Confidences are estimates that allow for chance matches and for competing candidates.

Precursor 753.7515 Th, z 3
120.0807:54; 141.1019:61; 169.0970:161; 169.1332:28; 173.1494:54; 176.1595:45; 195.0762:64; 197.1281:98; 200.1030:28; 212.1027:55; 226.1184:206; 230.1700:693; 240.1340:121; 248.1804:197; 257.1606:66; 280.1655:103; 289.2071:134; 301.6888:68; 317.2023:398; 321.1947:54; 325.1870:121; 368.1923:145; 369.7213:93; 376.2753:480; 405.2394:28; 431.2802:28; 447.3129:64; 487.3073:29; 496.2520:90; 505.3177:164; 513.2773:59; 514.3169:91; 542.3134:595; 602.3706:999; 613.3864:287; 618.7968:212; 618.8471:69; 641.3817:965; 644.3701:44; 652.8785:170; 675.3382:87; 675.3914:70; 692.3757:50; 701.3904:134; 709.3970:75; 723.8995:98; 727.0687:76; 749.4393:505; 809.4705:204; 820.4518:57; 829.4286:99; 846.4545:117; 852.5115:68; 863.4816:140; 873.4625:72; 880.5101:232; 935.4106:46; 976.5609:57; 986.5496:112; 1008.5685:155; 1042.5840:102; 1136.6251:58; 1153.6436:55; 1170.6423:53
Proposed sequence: [+229.1629]-SPQVPAAQQM[+15.9949]LNFPEK[+229.1629], 90%
Mods: a TMT 6/10/11-plex tag on the N-terminus, oxidation on M10 and a TMT 6/10/11-plex tag on K16
Molecular formula: C95[13C]8H165N23[15N]2O29S
Monoisotopic mass: 2258.2135 Da
Mass error: +8.5 ppm
Bonds covered: 13 of 15
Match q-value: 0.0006
From protein: SWI/SNF complex subunit SMARCC1 (SMARCC1, Q92922)
Position in protein: 573-588
Annotation:
| m/z | ion |
|---|---|
| 376.2753 | y1 |
| 505.3177 | y2 |
| 602.3706 | y3 |
| 301.6888 | y3(2+) |
| 749.4393 | y4 |
| 863.4816 | y5 |
| 976.5609 | y6 |
| 317.2023 | b1 |
| 542.3134 | b3 |
| 641.3817 | b4 |
| 809.4705 | b6 |
| 880.5101 | b7 |
| 1008.5685 | b8 |
| 1136.6251 | b9 |
| 487.3073 | y2-18 |
| 846.4545 | y5-17 |
| 289.2071 | a1 |
| 514.3169 | a3 |
| 613.3864 | a4 |
| 852.5115 | a7 |
| 141.1019 | int(PA-28) |
| 169.0970 | int(PA) |
| 169.1332 | int(VP-28) |
| 197.1281 | int(VP) |
| 200.1030 | int(AQ) |
| 226.1184 | int(PQ) |
| 240.1340 | int(PAA) |
| 325.1870 | int(PQV) |
| 368.1923 | int(PAAQ) |
| 496.2520 | int(PAAQQ) |
| 120.0807 | immonium F |
| 230.1700 | intact tag |

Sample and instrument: Biological source: Homo sapiens. Experimental condition: material: lung tissue; clinical group: never-smoker lung adenocarcinoma without EGFR or ALK alteration; extract: tryptic peptides, high-pH reversed-phase fraction, global proteome; fraction: 1. The proteins had been digested by trypsin. Mass spectrometer Q Exactive, fragmentation HCD.